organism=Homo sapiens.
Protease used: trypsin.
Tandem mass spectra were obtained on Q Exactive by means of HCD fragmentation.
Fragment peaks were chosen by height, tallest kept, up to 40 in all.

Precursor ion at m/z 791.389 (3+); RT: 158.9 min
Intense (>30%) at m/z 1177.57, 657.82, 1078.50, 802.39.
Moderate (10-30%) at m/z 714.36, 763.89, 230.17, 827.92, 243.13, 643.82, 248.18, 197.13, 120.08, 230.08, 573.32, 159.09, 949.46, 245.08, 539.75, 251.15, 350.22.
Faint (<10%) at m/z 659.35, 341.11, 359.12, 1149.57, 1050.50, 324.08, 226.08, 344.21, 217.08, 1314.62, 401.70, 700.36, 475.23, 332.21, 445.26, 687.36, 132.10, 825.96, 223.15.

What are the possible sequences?
(+229.16)-NTQNDFEVHIVQVENDEI
Certainty: secure, 99%

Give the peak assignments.
y1 (132.10), b1 (344.21), b2 (445.26), b3 (573.32), b4 (687.36), b5 (802.39), b6 (949.46), b7 (1078.50), b8 (1177.57), b9 (1314.62), b9^2+ (657.82), b10^2+ (714.36), b11^2+ (763.89), b12^2+ (827.92), y2-18 (243.13), a7 (1050.50), a8 (1149.57), internal-DE-28 (217.08), internal-HI-28 (223.15), internal-ND (230.08), internal-DE (245.08), internal-HI (251.15), internal-END-18 (341.11), internal-VHI (350.22), internal-END (359.12), imm F (120.08), intact tag (230.17)

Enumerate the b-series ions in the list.
b1, b2, b3, b4, b5, b6, b7, b8, b9, b10, b11 and b12.

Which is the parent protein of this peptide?
Cell growth regulator with EF hand domain protein 1 (CGREF1, Q99674), residues 301 to 318.

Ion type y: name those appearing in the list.
y1.